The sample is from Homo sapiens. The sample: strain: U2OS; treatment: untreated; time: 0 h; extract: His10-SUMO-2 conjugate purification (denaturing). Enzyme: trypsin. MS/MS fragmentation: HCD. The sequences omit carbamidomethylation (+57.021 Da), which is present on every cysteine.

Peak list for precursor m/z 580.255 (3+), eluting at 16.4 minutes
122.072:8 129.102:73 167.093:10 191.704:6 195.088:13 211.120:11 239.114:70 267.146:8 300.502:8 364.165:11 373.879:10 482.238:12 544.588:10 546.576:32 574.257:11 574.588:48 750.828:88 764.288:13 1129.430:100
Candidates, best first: {"THSGVKPYECSECGK": "high"}
Mods: only the fixed ones | Chemical formula: C71H111N21O26S2 | Theoretical neutral mass: 1737.7451 Da | Intensity explained: 75% | Protein match: Zinc finger protein 12 (ZNF12, P17014) | Position in protein: 514-528 | Neutral mass: 1737.743 Da | Stretches of unproven order: S3-V5, P7-E12, C13-K15
Peaks accounted for: 129.102 y1-18, 211.120 a2, 239.114 b2, 364.165 y3, 482.238 b5, 546.576 y14^3, 574.257 p-18^3, 750.828 y13^2, 1129.430 y9